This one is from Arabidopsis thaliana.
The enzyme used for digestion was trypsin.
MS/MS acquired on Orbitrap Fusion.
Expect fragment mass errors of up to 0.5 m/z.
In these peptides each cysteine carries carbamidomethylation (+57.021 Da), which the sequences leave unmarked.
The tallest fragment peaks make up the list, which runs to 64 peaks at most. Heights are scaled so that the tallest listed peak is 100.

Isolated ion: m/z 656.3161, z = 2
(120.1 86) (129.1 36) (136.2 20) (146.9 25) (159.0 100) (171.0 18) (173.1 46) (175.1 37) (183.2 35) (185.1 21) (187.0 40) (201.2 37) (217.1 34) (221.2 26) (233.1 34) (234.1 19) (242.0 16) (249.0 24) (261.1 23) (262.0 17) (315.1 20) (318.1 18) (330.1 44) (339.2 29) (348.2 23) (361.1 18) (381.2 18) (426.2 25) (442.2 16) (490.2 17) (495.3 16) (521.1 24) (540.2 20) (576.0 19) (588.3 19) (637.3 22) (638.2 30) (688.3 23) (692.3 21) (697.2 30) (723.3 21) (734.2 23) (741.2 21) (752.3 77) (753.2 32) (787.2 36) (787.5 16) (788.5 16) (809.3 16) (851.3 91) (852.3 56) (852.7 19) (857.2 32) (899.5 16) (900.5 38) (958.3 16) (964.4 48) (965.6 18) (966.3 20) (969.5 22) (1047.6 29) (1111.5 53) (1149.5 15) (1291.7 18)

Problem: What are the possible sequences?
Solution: VTFLVM[+15.9949]DEADR
Probability correct: 99%
Lower-ranked matches: none

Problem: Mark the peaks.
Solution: F immonium (120.1) | a2 (173.1) | y1 (175.1) | b2 (201.2) | b3-H2O (330.1) | b3 (348.2) | y3 (361.1) | y7++ (426.2) | y4 (490.2) | y6 (752.3) | y6 isotope (753.2) | y7 (851.3) | y7 isotope (852.3) | y8 (964.4) | y9 (1111.5)

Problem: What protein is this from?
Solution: DEAD-box ATP-dependent RNA helicase 42 (RH42, Q8H0U8), residues 680 to 690; number of other genes with the same peptide: 2.

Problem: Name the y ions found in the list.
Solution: y1, y3, y4, y6, y7, y8 and y9.

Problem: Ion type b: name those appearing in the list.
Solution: b2 and b3.

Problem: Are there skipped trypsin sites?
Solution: No missed sites.